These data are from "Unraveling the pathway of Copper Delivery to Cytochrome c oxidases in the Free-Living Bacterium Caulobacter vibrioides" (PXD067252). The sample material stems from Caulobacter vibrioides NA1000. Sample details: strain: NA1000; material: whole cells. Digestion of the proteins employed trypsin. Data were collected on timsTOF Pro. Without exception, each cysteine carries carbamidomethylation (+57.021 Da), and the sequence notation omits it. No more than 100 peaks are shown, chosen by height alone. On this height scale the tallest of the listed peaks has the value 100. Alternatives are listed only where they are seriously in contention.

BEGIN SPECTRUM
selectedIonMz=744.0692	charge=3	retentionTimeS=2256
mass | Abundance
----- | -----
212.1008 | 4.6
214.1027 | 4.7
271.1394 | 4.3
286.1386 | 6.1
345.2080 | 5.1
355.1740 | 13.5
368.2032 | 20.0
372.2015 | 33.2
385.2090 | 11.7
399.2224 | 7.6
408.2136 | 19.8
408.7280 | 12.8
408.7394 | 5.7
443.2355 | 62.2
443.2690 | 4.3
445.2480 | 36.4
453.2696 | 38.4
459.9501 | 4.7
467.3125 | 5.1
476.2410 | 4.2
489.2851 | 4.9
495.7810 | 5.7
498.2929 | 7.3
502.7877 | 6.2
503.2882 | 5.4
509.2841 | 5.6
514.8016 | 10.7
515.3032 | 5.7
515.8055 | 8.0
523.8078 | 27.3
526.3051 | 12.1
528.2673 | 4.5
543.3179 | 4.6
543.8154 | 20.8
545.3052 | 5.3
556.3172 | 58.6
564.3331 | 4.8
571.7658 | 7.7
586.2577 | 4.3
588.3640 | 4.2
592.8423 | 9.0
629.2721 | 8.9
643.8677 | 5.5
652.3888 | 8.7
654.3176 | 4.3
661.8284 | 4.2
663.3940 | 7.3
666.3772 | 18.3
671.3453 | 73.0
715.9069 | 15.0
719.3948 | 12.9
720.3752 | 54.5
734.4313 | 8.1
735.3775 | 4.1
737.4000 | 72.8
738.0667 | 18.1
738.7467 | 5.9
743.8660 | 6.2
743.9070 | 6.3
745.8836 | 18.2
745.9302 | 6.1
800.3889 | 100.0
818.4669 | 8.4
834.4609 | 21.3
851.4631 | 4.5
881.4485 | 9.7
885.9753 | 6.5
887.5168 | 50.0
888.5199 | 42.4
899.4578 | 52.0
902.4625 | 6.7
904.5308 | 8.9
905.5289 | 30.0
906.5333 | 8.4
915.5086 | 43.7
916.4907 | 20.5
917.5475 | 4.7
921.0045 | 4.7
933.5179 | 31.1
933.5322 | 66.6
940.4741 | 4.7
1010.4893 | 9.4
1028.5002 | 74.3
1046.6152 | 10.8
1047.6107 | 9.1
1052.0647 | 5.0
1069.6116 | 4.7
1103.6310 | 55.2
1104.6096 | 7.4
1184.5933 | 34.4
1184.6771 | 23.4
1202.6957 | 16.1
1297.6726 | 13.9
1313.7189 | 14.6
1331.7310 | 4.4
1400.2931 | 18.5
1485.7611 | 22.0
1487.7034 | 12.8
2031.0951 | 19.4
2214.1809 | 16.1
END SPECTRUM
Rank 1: QAAVRPNPVIGVEVEDLAGT[Dehydrated]GR [good, 85%]
Calculated mass: 2229.1866 Da
Error: -0.4 ppm
Backbone bonds with an ion: 15 of 21
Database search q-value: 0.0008
Organism: Caulobacter vibrioides
Order not shown by the fragments: Q1-A2, V4-R5, P6-N7, G19-R22
Marked peaks: y4 372.2015; y5 443.2355; y6 556.3172; y7 671.3453; y8 800.3889; y9 899.4578; y10 1028.5002; y12 1184.5933; y13 1297.6726; y20 2031.0951; b3 271.1394; b5 526.3051; b7 737.4000; b8 834.4609; b9 933.5322; b10 1046.6152; b10²⁺ 523.8078; b11 1103.6310; b12 1202.6957; b13 1331.7310; b13²⁺ 666.3772; b14²⁺ 715.9069; y4-NH3 355.1740; y7-NH3 654.3176; y9-H2O 881.4485; y10-H2O 1010.4893; b5-NH3 509.2841; b7-H2O 719.3948; b7-NH3 720.3752; b8-H2O²⁺ 408.7280; b9-H2O 915.5086; b9-NH3 916.4907; b10-H2O²⁺ 514.8016; b11-H2O²⁺ 543.3179; b12-H2O 1184.6771; b12-H2O²⁺ 592.8423; b13-H2O 1313.7189; b17-NH3²⁺ 885.9753; b18-H2O²⁺ 921.0045; a9 905.5289; prec-H2O³⁺ 738.0667; internal PN 212.1008; internal GVE 286.1386; internal RPN 368.2032; internal GVEV 385.2090; internal IGVE 399.2224; b10-H2O²⁺ isotope 515.3032; a9 isotope 906.5333; b10 isotope 1047.6107